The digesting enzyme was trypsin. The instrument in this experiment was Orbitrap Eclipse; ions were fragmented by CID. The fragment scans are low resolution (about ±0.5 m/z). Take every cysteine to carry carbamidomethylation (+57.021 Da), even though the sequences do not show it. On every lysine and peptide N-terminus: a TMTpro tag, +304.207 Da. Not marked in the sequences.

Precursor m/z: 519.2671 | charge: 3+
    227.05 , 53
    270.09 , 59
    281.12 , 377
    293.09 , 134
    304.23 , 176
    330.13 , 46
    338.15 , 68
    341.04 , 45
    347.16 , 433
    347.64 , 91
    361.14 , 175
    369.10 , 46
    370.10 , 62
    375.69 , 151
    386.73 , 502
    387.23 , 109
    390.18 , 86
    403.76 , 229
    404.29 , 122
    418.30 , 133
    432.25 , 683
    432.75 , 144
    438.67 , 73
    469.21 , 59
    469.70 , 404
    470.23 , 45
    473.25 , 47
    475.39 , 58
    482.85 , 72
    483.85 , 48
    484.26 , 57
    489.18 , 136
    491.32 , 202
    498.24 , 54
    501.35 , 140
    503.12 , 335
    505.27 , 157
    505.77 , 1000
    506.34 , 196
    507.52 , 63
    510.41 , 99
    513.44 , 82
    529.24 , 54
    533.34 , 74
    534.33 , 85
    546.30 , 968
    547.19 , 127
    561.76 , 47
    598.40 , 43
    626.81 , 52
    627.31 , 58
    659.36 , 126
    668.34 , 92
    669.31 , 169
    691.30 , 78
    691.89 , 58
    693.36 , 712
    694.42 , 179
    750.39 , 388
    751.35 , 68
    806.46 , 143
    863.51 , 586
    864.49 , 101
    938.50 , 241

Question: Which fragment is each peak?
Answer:
304.23 y2
338.15 y6-H2O++
347.16 y6++
361.14 y3
403.76 y7++
404.29 b1
432.25 b5++
489.18 y4
505.77 b6++
513.44 p-H2O+++
529.24 y5-NH3
533.34 b2
534.33 b7++
546.30 y5
547.19 y5 iso1
598.40 b8++
626.81 b9++
691.30 b10++
693.36 y6
694.42 y6 iso1
750.39 b4
751.35 b4 iso1
806.46 y7
863.51 b5
864.49 b5 iso1

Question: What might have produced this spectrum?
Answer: VEGCLFGQGER
How sure: very strong, 99%
Also possible: n/a

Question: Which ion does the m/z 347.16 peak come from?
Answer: That's y6++ at m/z 347.16, in other words the last 6 residues (FGQGER), charge 2+.

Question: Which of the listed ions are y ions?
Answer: y2, y3, y4, y5, y6 and y7.

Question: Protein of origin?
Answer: 2-isopropylmalate synthase (leuA, A0A291Q7F8), residues 276 to 286.

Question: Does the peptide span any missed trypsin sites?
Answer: It has none.